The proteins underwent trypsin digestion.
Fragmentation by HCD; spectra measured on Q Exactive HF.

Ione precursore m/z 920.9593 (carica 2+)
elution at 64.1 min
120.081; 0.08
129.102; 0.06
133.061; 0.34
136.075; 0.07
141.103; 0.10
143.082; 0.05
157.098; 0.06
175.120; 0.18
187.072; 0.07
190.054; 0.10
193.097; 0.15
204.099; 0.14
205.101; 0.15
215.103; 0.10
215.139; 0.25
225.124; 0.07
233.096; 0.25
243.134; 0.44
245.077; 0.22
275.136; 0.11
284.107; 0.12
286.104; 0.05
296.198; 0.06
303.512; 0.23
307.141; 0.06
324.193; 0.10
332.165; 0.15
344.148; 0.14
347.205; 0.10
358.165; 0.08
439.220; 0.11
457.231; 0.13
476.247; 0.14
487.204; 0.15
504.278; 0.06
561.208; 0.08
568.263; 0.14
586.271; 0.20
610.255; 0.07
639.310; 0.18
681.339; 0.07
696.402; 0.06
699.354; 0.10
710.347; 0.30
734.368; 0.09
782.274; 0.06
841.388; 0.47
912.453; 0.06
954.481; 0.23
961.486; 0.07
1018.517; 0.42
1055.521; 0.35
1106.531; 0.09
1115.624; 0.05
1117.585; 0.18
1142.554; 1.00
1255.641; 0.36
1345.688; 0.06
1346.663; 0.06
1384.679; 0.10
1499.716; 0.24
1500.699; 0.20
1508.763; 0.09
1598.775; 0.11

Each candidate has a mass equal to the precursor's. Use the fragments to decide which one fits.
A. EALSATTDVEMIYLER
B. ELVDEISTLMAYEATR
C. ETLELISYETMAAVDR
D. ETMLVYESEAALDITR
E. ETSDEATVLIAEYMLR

B, peptide ELVDEISTLMAYEATR. Ion matches (b and y): 1 for A, 17 for B, 1 for C, 2 for D and 1 for E.

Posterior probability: 99%
Fragment assignments: y1 at 175.120 | y3 at 347.205 | y4 at 476.247 | y5 at 639.310 | y6 at 710.347 | y7 at 841.388 | y8 at 954.481 | y9 at 1055.521 | y10 at 1142.554 | y11 at 1255.641 | y12 at 1384.679 | y13 at 1499.716 | y14 at 1598.775 | b2 at 243.134 | b4 at 457.231 | b5 at 586.271 | b6 at 699.354 | b2-18 at 225.124 | b3-18 at 324.193 | b4-18 at 439.220 | b5-18 at 568.263 | a2 at 215.139 | VD internal at 215.103 | DE internal at 245.077 | VDE internal at 344.148 | imm(Y) at 136.075